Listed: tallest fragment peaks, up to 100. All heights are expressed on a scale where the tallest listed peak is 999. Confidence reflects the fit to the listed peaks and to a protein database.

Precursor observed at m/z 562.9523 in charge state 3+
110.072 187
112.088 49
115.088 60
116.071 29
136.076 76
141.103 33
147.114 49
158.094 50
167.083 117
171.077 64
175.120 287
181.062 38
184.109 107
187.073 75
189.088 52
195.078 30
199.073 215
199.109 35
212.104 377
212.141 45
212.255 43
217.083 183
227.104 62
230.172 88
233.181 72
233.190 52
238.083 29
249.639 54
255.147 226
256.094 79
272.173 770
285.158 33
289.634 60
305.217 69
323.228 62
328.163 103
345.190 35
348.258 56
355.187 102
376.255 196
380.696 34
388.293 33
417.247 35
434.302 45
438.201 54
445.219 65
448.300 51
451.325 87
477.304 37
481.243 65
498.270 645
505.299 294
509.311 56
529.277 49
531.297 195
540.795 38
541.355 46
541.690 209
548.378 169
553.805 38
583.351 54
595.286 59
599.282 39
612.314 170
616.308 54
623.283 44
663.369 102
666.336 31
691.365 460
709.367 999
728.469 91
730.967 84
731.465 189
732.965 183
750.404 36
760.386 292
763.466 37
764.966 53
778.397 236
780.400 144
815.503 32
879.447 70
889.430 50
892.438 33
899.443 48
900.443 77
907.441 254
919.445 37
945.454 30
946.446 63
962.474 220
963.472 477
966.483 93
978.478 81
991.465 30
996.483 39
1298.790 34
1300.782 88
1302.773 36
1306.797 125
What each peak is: 175.120 = y1; 272.173 = y2; 498.270 = y4; 249.639 = y4(2+); 612.314 = y5; 709.367 = y6; 355.187 = y6(2+); 780.400 = y7; 996.483 = y9; 376.255 = b1; 505.299 = b2; 691.365 = b4; 778.397 = b5; 907.441 = b6; 978.478 = b7; 158.094 = y1-17; 255.147 = y2-17; 481.243 = y4-17; 595.286 = y5-17; 760.386 = b5-18; 889.430 = b6-18; 348.258 = a1; 477.304 = a2; 663.369 = a4; 750.404 = a5; 879.447 = a6; 184.109 = int. PN-28; 187.073 = int. EG; 189.088 = int. ES-28; 199.073 = int. ES-18; 199.109 = int. PE-28; 212.104 = int. PN; 217.083 = int. ES; 227.104 = int. PE; 438.201 = int. PNPE; 112.088 = Imm-R-17; 305.217 = tag ion
Sequences that fit: {"[+304.2071]-AEGESEAPNPEPR": "99%"}
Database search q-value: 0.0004
Residues the ladder does not order: G3-E4, P10-E11

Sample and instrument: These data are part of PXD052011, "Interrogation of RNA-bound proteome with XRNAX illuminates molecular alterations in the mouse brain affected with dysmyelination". Organism(s): Mus musculus. Recorded for this sample: material: whole brain. The enzyme used for digestion was trypsin. Which instrument and fragmentation? Q Exactive HF-X and HCD.